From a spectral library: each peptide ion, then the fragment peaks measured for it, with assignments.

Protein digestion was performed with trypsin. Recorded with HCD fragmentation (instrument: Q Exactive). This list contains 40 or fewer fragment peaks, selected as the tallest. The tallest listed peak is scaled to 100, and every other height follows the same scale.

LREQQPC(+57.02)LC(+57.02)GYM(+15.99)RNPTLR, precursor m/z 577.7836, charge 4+
175.12 18 y(1)
228.14 16
230.10 12 int(PC(+57.02)-CO)
248.16 13
250.15 12
253.17 15 b(2)-NH3
258.09 15 int(PC(+57.02))
264.15 21 b(4)^2
270.19 13 b(2)
272.67 23
319.20 18
319.67 12 b(5)-NH3^2
328.18 11 b(5)^2
399.24 11 b(3)
432.28 17
486.31 11 y(4)
527.30 52 b(4)
530.29 23 y(9)-CH4SO^2
530.60 15
543.32 11
544.32 37
551.93 15 y(13)^3
552.26 26 y(13)^3 13C
560.34 24
562.29 23 y(9)^2
610.31 58 y(10)-CH4SO^2
627.36 35 a(5)
638.33 11 b(5)-NH3
642.31 62 y(10)^2
655.35 100 b(5)
666.85 57 y(11)-CH4SO^2
673.43 14
698.85 42 y(11)^2
730.45 69
746.86 28 y(12)-CH4SO^2
747.37 28 y(12)-CH4SO^2 13C
778.86 25 y(12)^2
795.39 61 y(13)-CH4SO^2
801.49 35
827.39 52 y(13)^2
Estimated confidence: 0.99

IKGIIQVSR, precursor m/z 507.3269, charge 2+
72.08 6 imm. V
84.04 3 imm. Q-NH3
84.08 16 imm. K-NH3
86.10 26 imm. L/I
101.07 2 imm. Q
110.07 3
120.08 3
129.10 100
133.08 2
136.08 5
175.12 4 y(1)
185.16 3
197.17 2
214.12 4
225.16 2 b(2)-NH3
242.19 7 b(2)
299.21 2 b(3)
327.20 3
361.22 2 y(3)
384.29 3
402.08 2
419.90 2
420.99 2
442.27 3 y(8)-NH3^2
450.78 19 y(8)^2
489.28 5 y(4)
602.36 12 y(5)
715.44 3 y(6)
749.14 2
772.47 49 y(7)
795.47 2
888.32 2
900.55 2
Estimated confidence: 0.99

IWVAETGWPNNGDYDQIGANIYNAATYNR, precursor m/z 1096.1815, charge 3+
272.17 9 a(2)
284.12 8
289.16 8 y(2)
300.17 27 b(2)
398.90 9
399.24 9 b(3)
414.17 9
422.77 9
452.23 15 y(3)
458.23 8
469.53 8
519.21 8
527.24 10
527.31 10
553.27 37 y(4)
564.20 9
624.31 30 y(5)
626.29 12
695.35 27 y(6)
776.28 16
793.31 13
809.39 41 y(7)
831.39 11
862.96 9
904.34 23
943.47 23 b(8)
972.45 93 y(8)
989.42 10
1017.43 12
1085.54 20 y(9)
1163.59 12
1164.58 13
1172.51 16
1199.58 33 y(10)
1259.52 11
1270.61 13 y(11)
1327.64 100 y(12)
1440.75 15
1441.72 21
1635.73 10
Estimated confidence: 0.99